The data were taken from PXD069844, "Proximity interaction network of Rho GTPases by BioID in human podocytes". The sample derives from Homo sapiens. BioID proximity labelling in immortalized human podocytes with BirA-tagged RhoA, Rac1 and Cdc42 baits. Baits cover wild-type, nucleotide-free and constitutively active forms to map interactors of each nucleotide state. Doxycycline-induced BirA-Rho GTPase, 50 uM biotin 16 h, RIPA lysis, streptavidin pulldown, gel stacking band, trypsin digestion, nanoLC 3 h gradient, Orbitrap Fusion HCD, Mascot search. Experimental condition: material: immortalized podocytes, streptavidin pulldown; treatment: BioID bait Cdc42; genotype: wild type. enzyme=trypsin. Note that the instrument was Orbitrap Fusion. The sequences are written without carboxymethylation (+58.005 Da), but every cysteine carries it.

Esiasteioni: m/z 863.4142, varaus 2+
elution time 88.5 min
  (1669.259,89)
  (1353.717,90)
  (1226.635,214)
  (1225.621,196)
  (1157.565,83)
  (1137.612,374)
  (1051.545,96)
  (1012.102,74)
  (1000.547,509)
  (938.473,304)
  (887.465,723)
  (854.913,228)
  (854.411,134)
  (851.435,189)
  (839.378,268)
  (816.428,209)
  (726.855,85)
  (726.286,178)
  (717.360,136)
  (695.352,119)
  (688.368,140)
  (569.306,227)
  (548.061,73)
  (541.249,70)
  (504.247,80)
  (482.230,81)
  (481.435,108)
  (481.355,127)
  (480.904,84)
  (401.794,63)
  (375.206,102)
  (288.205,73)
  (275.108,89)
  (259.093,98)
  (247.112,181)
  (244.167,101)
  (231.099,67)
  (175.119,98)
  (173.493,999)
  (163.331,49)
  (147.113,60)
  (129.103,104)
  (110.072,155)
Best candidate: CLENAHLAQALEAER
Confidence in the match: 99%
Modified residues: only the fixed ones
Molecular formula: C71H116N22O26S
Monoisotopic mass: 1724.8152 Da
Matched intensity: 51%
Bond coverage: 9 of 14
Source protein: Myosin phosphatase Rho-interacting protein (MPRIP, Q6WCQ1)
Position in protein: 831-845
Measured neutral mass: 1724.814 Da
Labelled peaks: y1 (175.119), y3 (375.206), y4 (504.247), y6 (688.368), y7 (816.428), y8 (887.465), y9 (1000.547), y10 (1137.612), y10 2+ (569.306), b2 (275.108), b6 (726.286), b7 (839.378), y13-H2O 2+ (717.360), a2 (247.112), prec-H2O 2+ (854.411), prec-NH3 2+ (854.913), immonium H (110.072)